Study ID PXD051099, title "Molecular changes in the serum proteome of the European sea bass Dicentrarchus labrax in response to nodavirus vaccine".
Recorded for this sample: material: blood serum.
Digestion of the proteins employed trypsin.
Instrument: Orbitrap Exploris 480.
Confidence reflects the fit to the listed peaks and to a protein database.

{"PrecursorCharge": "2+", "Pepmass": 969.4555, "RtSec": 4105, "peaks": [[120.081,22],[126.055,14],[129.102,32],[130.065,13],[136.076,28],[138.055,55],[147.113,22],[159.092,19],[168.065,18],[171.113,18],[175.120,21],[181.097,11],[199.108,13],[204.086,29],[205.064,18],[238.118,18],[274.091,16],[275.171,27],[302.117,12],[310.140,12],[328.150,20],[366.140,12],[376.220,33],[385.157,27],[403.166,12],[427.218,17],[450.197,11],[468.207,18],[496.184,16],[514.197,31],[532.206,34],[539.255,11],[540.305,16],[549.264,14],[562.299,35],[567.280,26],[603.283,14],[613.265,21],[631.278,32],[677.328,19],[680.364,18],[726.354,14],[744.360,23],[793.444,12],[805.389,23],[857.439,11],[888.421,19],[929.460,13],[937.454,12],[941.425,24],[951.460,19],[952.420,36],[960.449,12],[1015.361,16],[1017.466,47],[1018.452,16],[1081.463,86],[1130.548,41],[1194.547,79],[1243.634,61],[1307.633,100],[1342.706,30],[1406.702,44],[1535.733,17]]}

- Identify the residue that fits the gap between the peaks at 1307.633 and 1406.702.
  The separation is 99.069, consistent with valine (V) at residue mass 99.068.

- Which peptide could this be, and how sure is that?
  M(+15.99)GPTEVLIEM(+15.99)QDWTGAK, probability 0.99

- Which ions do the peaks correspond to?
  y11 (1307.633); y9 (1081.463); y10 (1194.547); y11-64 (1243.634); y9-64 (1017.466); y12 (1406.702); y10-64 (1130.548); y8 (952.420); y5 (562.299); b5 (532.206); y4 (376.220); b6 (631.278); y1-18 (129.102); b5-18 (514.197); y12-64 (1342.706); b4-18 (385.157); y3 (275.171); b6-64 (567.280); b7 (744.360); y7 (805.389); y1 (147.113); b6-18 (613.265); internal-PTE (328.150); y8-64 (888.421); immonium W (159.092); y6 (677.328); b2 (205.064); b7-64 (680.364); internal-PT-28 (171.113); b5-64 (468.207); b3-64 (238.118); y13 (1535.733); internal-PTEV (427.218); internal-PTEVL (540.305); a6 (603.283); b7-18 (726.354); internal-PT (199.108); precursor-18^2+ (960.449); b4 (403.166); b3 (302.117); b8-64 (793.444); precursor-64^2+ (937.454); internal-PTE-18 (310.140); b8 (857.439); internal-PT-18 (181.097)